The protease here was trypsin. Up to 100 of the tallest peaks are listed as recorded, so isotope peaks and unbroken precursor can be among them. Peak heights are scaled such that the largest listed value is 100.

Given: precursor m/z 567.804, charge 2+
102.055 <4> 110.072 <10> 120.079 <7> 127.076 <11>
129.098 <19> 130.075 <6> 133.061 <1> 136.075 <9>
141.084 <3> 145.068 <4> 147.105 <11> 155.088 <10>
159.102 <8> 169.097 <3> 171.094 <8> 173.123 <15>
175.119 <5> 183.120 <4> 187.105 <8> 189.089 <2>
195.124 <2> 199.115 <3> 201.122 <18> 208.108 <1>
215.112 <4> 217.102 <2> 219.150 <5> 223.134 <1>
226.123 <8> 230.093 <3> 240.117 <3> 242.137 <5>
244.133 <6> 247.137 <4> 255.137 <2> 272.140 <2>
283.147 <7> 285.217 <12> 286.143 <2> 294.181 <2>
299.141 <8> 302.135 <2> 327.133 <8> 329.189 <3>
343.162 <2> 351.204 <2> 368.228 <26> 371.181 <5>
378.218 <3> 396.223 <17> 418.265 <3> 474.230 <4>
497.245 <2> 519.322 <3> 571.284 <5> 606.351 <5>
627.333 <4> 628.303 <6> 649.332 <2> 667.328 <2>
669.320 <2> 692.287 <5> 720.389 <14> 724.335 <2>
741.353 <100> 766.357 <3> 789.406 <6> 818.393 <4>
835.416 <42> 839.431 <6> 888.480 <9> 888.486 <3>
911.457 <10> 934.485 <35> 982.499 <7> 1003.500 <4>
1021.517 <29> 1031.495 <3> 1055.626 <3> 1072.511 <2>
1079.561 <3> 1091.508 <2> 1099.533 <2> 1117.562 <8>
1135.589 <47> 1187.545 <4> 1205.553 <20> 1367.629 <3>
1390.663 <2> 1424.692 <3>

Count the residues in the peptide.
Its length is 11 residues.

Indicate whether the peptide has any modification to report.
The answer is no.

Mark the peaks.
m/z 835.416: y8
m/z 934.485: y9
m/z 1021.517: y10
m/z 201.122: b2
m/z 720.389: y7
m/z 606.351: y6
m/z 818.393: b8
m/z 1003.500: y10-H2O
m/z 519.322: y5
m/z 418.265: y4
m/z 302.135: internal-SVD

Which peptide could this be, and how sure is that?
LSVDNSTTAVK, confident

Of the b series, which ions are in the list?
b2 and b8.

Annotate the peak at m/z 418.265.
The peak at m/z 418.265 is y4: the last 4 residues (TAVK), charge 1+.

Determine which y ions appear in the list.
y4, y5, y6, y7, y8, y9 and y10.

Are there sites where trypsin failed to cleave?
It has none.